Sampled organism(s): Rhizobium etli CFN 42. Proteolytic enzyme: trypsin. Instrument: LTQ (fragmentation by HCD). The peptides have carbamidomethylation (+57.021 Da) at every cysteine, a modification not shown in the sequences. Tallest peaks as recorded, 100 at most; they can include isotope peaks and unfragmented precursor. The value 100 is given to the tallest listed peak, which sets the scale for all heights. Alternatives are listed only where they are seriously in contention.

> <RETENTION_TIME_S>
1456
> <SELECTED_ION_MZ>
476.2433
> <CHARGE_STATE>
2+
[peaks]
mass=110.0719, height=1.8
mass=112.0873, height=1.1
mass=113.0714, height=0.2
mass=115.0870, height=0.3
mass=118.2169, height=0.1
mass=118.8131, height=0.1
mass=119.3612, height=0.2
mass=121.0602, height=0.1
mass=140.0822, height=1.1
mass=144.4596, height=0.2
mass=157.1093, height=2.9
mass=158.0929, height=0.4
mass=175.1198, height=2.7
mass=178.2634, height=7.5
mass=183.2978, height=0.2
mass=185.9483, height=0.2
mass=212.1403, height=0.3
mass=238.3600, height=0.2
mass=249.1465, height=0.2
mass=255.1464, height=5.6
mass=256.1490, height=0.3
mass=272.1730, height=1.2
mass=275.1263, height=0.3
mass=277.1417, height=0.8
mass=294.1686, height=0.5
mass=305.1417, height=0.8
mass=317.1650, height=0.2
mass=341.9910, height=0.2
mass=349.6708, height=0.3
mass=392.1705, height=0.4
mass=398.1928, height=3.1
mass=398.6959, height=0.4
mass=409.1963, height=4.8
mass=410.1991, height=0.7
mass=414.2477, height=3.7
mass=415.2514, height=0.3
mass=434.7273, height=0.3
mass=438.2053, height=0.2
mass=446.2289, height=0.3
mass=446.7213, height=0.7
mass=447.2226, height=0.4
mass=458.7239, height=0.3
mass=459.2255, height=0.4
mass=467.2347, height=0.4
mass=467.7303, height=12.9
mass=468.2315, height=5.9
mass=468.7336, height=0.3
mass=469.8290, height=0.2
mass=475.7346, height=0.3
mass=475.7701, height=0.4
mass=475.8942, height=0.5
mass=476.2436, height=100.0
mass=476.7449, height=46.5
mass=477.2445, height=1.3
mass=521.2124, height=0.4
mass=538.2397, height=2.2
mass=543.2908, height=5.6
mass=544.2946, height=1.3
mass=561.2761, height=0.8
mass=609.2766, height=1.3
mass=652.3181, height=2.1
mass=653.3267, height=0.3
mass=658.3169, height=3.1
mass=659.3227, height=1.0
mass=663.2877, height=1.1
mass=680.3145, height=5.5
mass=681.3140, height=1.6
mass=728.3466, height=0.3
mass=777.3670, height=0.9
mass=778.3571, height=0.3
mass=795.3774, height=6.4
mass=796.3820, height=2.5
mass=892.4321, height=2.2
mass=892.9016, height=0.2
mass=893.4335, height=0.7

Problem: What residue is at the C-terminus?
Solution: R (arginine).

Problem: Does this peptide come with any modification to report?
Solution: The answer is no.

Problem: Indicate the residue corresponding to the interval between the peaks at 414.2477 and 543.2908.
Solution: The interval measures 129.0431 and matches glutamate (E), residue mass 129.0426.

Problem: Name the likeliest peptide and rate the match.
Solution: RHDEAAPR (prob. 0.99)

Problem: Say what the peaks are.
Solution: Imm-H 110.07, Imm-R-17 112.09, y1-18 157.11, y1-17 158.09, y1 175.12, y2-17 255.15, y2-17 iso1 256.15, y2 272.17, b2-17 277.14, b2 294.17, b5(2+) 305.14, b3-17 392.17, y7(2+) 398.19, y7(2+) iso1 398.70, b3 409.20, b3 iso1 410.20, y4 414.25, y4 iso1 415.25, precursor-18(2+) 467.23, precursor-17(2+) 467.73, precursor-17(2+) iso1 468.23, precursor-17(2+) iso2 468.73, precursor(2+) 476.24, precursor(2+) iso1 476.74, precursor(2+) iso2 477.24, b4-17 521.21, b4 538.24, y5 543.29, y5 iso1 544.29, b5 609.28, a6 652.32, a6 iso1 653.33, y6 658.32, y6 iso1 659.32, b6-17 663.29, b6 680.31, b6 iso1 681.31, b7 777.37, y7-17 778.36, y7 795.38, y7 iso1 796.38

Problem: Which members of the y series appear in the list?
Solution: y1, y2, y4, y5, y6 and y7.

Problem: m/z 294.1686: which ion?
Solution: m/z 294.1686, ion b2, the first 2 residues (RH), charge 1+.

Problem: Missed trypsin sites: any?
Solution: Yes, 1; the enzyme did not cut after R1.

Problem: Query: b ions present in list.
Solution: b2, b3, b4, b5, b6 and b7.